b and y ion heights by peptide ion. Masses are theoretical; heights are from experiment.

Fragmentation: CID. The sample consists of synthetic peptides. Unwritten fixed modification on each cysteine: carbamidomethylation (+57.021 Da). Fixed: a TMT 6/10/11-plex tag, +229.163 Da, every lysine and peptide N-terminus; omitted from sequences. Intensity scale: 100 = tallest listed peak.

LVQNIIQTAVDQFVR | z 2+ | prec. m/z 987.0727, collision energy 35
343.254	30	b1
421.256	5	y3
442.323	30	b2
532.280	11	y9(2+)
549.314	100	y4
570.381	24	b3
588.822	5	y10(2+)
645.364	5	y11(2+)
664.341	19	y5
684.424	49	b4
702.386	5	y12(2+)
763.410	16	y6
766.415	5	y13(2+)
797.508	59	b5
815.949	8	y14(2+)
834.447	22	y7
910.592	51	b6
935.495	41	y8
1038.651	32	b7
1063.553	27	y9
1139.699	16	b8
1176.637	62	y10
1210.736	14	b9
1289.721	24	y11
1309.804	24	b10
1403.764	27	y12
1424.831	100	b11
1531.823	35	y13
1552.890	11	b12
1630.891	41	y14
1699.958	3	b13
1799.026	16	b14

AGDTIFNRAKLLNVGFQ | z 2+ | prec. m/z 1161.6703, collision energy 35
473.256	22	b3
574.303	3	b4
687.387	4	b5
744.946	3	y11(2+)
766.951	18	b10(2+)
823.493	15	b11(2+)
834.456	3	b6
875.022	2	y13(2+)
880.035	26	b12(2+)
925.546	66	y14(2+)
937.057	100	b13(2+)
948.499	4	b7
983.060	3	y15(2+)
986.591	25	b14(2+)
1011.570	3	y16(2+)
1015.102	57	b15(2+)
1088.636	67	b16(2+)
1104.600	7	b8
1175.637	3	b9
1218.741	5	y9
1374.842	3	y10
1488.885	4	y11
1532.895	5	b10
1635.953	4	y12
1645.979	4	b11
1749.037	1	y13
1759.063	5	b12
1850.085	13	y14
1873.106	2	b13

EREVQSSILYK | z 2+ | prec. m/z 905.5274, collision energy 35
359.213	8	b1
376.276	54	y1
515.314	10	b2
523.277	6	b7(2+)
539.339	50	y2
579.819	6	b8(2+)
583.853	4	y8(2+)
636.361	19	b9(2+)
644.357	11	b3
648.374	1	y9(2+)
652.423	42	y3
717.893	26	b10(2+)
726.425	100	y10(2+)
743.425	9	b4
765.507	14	y4
852.539	46	y5
871.484	16	b5
939.571	16	y6
958.516	6	b6
1045.548	10	b7
1067.630	11	y7
1158.632	21	b8
1166.698	19	y8
1271.716	34	b9
1295.741	14	y9
1434.779	32	b10
1451.842	6	y10

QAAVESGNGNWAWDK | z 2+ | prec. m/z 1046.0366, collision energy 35
358.229	27	b1
376.276	100	y1
429.266	32	b2
491.303	33	y2
500.303	65	b3
599.371	62	b4
677.382	41	y3
728.414	60	b5
746.855	5	y11(2+)
748.419	32	y4
815.446	27	b6
831.907	2	y13(2+)
867.426	3	y14(2+)
872.468	8	b7
934.498	27	y5
986.510	38	b8
1105.563	24	y7
1157.575	35	b10
1219.606	10	y8
1276.627	29	y9
1343.654	25	b11
1363.659	71	y10
1414.691	30	b12
1492.702	40	y11
1591.770	21	y12
1600.771	16	b13
1662.807	14	y13
1715.797	84	b14
1733.844	22	y14

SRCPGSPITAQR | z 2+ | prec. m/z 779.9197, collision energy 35
303.178	3	y2
317.202	8	b1
374.215	5	y3
415.230	6	y8(2+)
437.724	6	b6(2+)
463.756	2	y9(2+)
473.303	21	b2
475.262	8	y4
486.250	4	b7(2+)
542.792	45	b8(2+)
543.772	12	y10(2+)
588.346	12	y5
593.316	17	b9(2+)
621.822	9	y11(2+)
628.835	29	b10(2+)
633.334	37	b3
685.399	27	y6
692.864	51	b11(2+)
730.387	3	b4
772.431	19	y7
787.408	4	b5
829.453	13	y8
874.440	17	b6
926.505	100	y9
971.493	2	b7
1084.577	15	b8
1086.536	53	y10
1185.625	8	b9
1256.662	15	b10
1384.720	48	b11

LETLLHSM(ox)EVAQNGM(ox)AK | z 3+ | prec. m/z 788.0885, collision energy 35
343.254	5	b1
376.276	36	y1
447.313	16	y2
468.789	16	b6(2+)
472.297	5	b2
512.305	14	b7(2+)
573.345	7	b3
585.823	18	b8(2+)
594.348	7	y3
650.344	66	b9(2+)
651.370	34	y4
686.429	27	b4
699.879	100	b10(2+)
713.847	5	y11(2+)
735.397	66	b11(2+)
765.413	59	y5
799.513	48	b5
856.448	43	b13(2+)
884.959	23	b14(2+)
893.471	25	y6
936.572	23	b6
945.984	5	y15(2+)
958.476	16	b15(2+)
964.508	48	y7
993.995	18	b16(2+)
1023.604	5	b7
1063.577	11	y8
1192.619	5	y9
1398.750	2	b10
1426.687	2	y11
1469.787	2	b11

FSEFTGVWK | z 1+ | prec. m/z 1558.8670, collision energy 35
464.271	3	b2
562.355	37	y2
593.313	15	b3
661.423	7	y3
718.445	19	y4
740.382	18	b4
819.493	14	y5
841.429	25	b5
898.451	64	b6
966.561	25	y6
997.519	100	b7
1095.604	8	y7
1182.636	42	y8
1183.599	64	b8

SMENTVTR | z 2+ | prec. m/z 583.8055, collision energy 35
175.119	28	y1
276.167	8	y2
317.202	27	b1
360.188	3	y6(2+)
375.235	13	y3
425.708	1	y7(2+)
448.243	36	b2
476.283	17	y4
577.285	57	b3
590.326	58	y5
691.328	49	b4
719.368	25	y6
792.376	100	b5
850.409	44	y7
891.444	95	b6
992.492	71	b7

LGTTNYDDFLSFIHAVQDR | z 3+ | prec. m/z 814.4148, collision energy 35
290.146	2	y2
343.254	5	b1
363.188	18	y6(2+)
400.276	4	b2
418.204	12	y3
419.730	10	y7(2+)
493.264	8	y8(2+)
501.323	8	b3
517.273	25	y4
536.780	26	y9(2+)
588.310	65	y5
593.322	8	y10(2+)
602.371	10	b4
666.857	30	y11(2+)
716.414	25	b5
724.370	20	y12(2+)
725.369	100	y6
781.884	3	y13(2+)
838.453	31	y7
863.415	2	y14(2+)
879.477	10	b6
920.437	2	y15(2+)
927.467	38	b14(2+)
962.986	28	b15(2+)
985.521	22	y8
994.504	21	b7
1012.520	21	b16(2+)
1049.995	5	y18(2+)
1072.553	44	y9
1076.549	7	b17(2+)
1109.531	57	b8
1134.063	46	b18(2+)
1185.637	9	y10
1256.600	23	b9
1369.684	12	b10
1447.733	1	y12
1456.716	7	b11
1603.784	4	b12
1716.868	12	b13